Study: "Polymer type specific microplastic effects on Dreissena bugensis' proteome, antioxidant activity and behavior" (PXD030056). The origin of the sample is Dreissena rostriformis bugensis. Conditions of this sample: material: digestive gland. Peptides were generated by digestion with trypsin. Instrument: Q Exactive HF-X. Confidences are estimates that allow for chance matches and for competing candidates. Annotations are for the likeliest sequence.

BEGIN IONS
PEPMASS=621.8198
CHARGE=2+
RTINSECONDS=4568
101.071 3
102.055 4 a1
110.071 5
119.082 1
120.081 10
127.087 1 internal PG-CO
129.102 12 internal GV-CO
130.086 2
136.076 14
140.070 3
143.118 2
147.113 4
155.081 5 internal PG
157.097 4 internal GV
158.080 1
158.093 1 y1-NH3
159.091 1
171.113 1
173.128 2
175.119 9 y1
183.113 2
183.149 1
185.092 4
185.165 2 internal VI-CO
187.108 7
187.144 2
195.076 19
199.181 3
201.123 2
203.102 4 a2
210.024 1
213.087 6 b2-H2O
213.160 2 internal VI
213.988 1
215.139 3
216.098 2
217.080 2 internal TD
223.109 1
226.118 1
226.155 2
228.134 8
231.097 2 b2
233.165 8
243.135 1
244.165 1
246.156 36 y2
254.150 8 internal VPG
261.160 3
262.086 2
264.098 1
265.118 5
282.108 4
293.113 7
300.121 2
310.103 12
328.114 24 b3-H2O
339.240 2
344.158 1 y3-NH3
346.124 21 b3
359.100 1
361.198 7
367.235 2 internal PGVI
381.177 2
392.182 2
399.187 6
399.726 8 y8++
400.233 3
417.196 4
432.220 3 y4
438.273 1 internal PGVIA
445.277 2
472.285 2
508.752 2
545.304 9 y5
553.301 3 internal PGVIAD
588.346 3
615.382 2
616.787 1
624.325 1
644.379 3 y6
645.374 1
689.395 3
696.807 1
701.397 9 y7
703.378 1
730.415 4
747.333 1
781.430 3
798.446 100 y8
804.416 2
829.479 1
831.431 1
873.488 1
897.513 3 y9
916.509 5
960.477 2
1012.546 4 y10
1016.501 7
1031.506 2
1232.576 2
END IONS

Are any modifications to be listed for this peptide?
No, nothing to report.

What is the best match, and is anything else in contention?
ETDVPGVIADAR (99%)

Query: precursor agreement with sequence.
The error is -0.1 ppm, given a calculated m/z of 621.8199.

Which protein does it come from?
SH2 domain-containing protein (DPMN_187075, A0A9D4DNT6, Dreissena polymorpha), residues 461 to 472.